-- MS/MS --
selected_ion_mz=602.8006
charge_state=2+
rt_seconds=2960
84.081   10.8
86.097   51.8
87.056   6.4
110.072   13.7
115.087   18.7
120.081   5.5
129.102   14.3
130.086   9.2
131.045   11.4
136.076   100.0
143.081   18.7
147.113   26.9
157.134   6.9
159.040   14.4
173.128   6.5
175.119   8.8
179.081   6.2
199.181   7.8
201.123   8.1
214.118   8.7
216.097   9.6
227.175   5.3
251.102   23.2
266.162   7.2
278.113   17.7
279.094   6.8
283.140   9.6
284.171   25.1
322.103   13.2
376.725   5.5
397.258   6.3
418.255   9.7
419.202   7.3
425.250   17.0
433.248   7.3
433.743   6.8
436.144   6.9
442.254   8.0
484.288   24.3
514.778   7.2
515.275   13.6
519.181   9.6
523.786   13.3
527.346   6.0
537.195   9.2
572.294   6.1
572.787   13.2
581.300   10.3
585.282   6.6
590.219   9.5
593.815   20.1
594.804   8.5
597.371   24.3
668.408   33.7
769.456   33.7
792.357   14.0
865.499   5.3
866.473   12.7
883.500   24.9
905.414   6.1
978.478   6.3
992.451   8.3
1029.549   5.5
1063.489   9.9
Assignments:
m/z 84.081: imm(K-NH3)
m/z 86.097: imm(L/I)
m/z 87.056: imm(N)
m/z 110.072: imm(H)
m/z 129.102: y1-H2O
m/z 130.086: y1-NH3
m/z 131.045: a1
m/z 136.076: imm(Y)
m/z 147.113: y1
m/z 159.040: b1
m/z 173.128: int. LS-CO
m/z 201.123: int. LS
m/z 216.097: int. NT
m/z 266.162: y2-H2O
m/z 278.113: int. YN
m/z 284.171: y2
m/z 322.103: b2
m/z 397.258: y3
m/z 433.248: y8-H2O++
m/z 433.743: y8-NH3++
m/z 436.144: b3
m/z 442.254: y8++
m/z 484.288: y4
m/z 514.778: y9-H2O++
m/z 515.275: y9-NH3++
m/z 519.181: b4-H2O
m/z 523.786: y9++
m/z 537.195: b4
m/z 590.219: b5-H2O
m/z 597.371: y5
m/z 668.408: y6
m/z 769.456: y7
m/z 866.473: y8-NH3
m/z 883.500: y8
Candidates:
#1 [+43.0058]-DYNTALSLHK, confident
Error: -1.5 ppm
Intensity explained: 67%
From protein: RNA-binding protein 12B (RBM12B, Q8IXT5)
Taxon: Homo sapiens

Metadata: This sample is of Homo sapiens origin. The sample: strain: U2OS; treatment: untreated; time: 0 h; extract: His10-SUMO-2 conjugate purification (denaturing). The protein sample was treated with trypsin for digestion. Fragmentation method: HCD.